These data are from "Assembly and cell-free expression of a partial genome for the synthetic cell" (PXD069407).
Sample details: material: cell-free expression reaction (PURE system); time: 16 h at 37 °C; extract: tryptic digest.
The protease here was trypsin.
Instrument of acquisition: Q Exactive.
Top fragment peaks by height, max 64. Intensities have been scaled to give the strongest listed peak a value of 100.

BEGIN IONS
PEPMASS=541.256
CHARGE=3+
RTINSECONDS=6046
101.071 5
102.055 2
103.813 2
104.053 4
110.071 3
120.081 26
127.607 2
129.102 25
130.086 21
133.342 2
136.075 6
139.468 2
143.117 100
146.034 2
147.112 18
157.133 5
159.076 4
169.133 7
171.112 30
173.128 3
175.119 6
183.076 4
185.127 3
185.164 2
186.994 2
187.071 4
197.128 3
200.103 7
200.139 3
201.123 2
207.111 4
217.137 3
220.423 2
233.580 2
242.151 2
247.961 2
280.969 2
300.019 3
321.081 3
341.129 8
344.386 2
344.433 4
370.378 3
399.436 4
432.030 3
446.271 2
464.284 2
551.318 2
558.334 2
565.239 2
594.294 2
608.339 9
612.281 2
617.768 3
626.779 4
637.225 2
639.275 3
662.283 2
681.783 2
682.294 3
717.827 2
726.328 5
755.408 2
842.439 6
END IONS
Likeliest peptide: GLAQGTDVSFGSFGLK, carrying a calcium ion in place of two protons (+37.947 Da) at an undetermined site, probability 90%
Protein: Large ribosomal subunit protein uL16 (rplP, P0ADY9)
Position in protein: 19-34
Observed mass: 1620.746 Da
Peak annotations:
101.07,immonium Q
120.08,immonium F
129.10,y1-H2O
130.09,y1-NH3
143.12,a2
147.11,y1
157.13,LA-CO internal
159.08,GT internal
171.11,b2
185.13,LA internal
200.10,AQ internal
242.15,b3
464.28,y4
551.32,y5
608.34,y6
617.77,y12-H2O(2+)
626.78,y12(2+)
682.29,y13-NH3(2+)
726.33,y14(2+)
755.41,y7
842.44,y8